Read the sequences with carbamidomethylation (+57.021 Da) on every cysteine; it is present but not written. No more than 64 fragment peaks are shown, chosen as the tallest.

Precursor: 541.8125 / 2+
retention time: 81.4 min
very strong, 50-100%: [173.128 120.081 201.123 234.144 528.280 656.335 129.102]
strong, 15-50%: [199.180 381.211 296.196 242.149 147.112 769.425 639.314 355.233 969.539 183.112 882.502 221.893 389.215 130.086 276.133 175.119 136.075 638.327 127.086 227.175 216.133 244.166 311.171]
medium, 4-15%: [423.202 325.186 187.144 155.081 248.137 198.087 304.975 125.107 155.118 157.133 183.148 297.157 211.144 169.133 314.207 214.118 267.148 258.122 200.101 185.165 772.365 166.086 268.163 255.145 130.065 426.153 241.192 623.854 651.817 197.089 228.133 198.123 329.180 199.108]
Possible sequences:
#1 LSLIQFFSK (0.99)
Chemical formula: C53H83N11O13
Calculated mass: 1081.6172 Da
Precursor mass error: -6.2 ppm
Explained intensity: 76%
Bonds covered: 8 of 8
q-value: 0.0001
Protein's organism: Mus musculus
Stretches of unproven order: none
Annotation: 173.128 a(2) | 120.081 imm(F) | 201.123 b(2) | 234.144 y(2) | 528.280 y(4) | 656.335 y(5) | 129.102 y(1)-H2O | 199.180 int. LI-CO | 381.211 y(3) | 296.196 b(3)-H2O | 242.149 int. IQ | 147.112 y(1) | 769.425 y(6) | 639.314 y(5)-NH3 | 355.233 int. LIQ | 969.539 y(8) | 183.112 b(2)-H2O | 882.502 y(7) | 389.215 int. IQF | 130.086 y(1)-NH3 | 276.133 int. QF | 638.327 y(5)-H2O | 227.175 int. LI | 216.133 y(2)-H2O | 423.202 int. QFF | 248.137 int. QF-CO | 314.207 b(3)

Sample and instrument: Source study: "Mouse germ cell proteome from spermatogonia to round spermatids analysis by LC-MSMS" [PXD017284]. Sample: Mus musculus. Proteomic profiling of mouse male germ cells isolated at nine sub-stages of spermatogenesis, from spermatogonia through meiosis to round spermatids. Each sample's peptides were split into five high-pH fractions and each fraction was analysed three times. Lysis in urea/thiourea/SDS buffer, DTT reduction, IAM alkylation, trypsin digestion; high-pH reversed-phase fractionation into five fractions; Ultimate 3000 nanoLC with Q Exactive HF data-dependent MS/MS. Conditions of this sample: material: male germ cells; fraction: fraction 5. Proteins were subjected to digestion with trypsin. MS2 spectra: HCD, acquired on Q Exactive HF.